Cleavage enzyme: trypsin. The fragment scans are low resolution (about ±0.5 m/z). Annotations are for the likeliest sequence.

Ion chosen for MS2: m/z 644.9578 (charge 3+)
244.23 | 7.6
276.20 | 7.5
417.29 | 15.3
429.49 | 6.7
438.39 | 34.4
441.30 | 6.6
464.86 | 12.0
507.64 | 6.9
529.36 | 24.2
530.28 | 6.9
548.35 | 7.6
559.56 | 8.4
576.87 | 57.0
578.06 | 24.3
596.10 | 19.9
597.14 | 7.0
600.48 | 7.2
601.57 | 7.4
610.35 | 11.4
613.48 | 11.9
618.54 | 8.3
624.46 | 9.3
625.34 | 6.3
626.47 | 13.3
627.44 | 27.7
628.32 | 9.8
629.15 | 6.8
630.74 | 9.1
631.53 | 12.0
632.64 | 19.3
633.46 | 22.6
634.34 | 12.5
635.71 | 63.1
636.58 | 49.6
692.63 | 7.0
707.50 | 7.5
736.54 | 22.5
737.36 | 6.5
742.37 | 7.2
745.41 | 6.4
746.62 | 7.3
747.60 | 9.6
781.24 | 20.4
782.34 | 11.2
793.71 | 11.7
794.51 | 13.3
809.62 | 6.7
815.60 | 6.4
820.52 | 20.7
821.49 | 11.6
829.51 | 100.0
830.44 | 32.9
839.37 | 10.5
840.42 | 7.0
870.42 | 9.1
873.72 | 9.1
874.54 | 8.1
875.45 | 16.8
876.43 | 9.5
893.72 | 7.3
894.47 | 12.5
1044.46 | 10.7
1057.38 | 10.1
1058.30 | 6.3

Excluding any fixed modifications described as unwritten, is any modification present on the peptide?
No, there is none to report.

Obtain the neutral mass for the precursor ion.
1931.852 Da, i.e. (m/z − 1.00728) × 3.

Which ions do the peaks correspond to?
mz,ion
276.20,b2
441.30,y3
548.35,y8++
576.87,y9++
736.54,y12++
781.24,b7
782.34,b7 13C
793.71,y13++
829.51,y14++
870.42,y6

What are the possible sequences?
FKADGFDGPQEYHYMK (0.99)

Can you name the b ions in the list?
b2 and b7.

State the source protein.
EF-hand domain-containing protein (A0A8W8HVX8), residues 623 to 638; the same sequence is also encoded elsewhere (other genes: 2).